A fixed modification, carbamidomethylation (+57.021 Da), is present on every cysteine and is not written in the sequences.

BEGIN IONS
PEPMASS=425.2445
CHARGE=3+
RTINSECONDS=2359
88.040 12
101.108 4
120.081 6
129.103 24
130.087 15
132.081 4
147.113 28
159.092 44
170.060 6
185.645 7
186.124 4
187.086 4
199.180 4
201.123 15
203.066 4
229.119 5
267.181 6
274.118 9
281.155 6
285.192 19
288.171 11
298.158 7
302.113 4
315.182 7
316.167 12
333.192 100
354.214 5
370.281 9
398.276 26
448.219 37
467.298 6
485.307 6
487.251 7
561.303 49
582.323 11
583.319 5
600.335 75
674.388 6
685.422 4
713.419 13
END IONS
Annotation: 147.11 is y1 +K, 333.19 is y2 +W, 448.22 is y3 +D, 561.30 is y4 +L, 281.16 is y4^2, 674.39 is y5 +I, 186.12 is b2 +KG, 285.19 is b3 +V, 398.28 is b4 +I, 485.31 is b5 +S, 600.34 is b6 +D, 713.42 is b7 +I, 129.10 is y1-H2O, 130.09 is y1-NH3, 315.18 is y2-H2O, 316.17 is y2-NH3, 267.18 is b3-H2O, 467.30 is b5-H2O, 582.32 is b6-H2O, 101.11 is a1, 370.28 is a4, 685.42 is a7, 201.12 is int IS, 203.07 is int SD, 229.12 is int DI, 274.12 is int DW-CO, 302.11 is int DW, 88.04 is imm(D), 159.09 is imm(W)
Candidate: KGVISDILDWK
Estimated confidence: very high, 99%
Also possible: none close
Modifications: none; Monoisotopic mass: 1272.7078 Da; Bond coverage: 9 of 10; Peptide ends: one end was not made by the enzyme; Order not fixed by the main ion series: K1-G2

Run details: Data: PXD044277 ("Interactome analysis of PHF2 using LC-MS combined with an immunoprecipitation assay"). The biological source of the sample is Homo sapiens. Recorded for this sample: strain: HepG2; material: cells; genotype: overexpression of Flag/SBP-tagged PHF2; extract: streptavidin affinity pull-down; treatment: bait: Flag/SBP-PHF2. Proteins were digested with trypsin. Instrument: Q Exactive; fragmentation: HCD.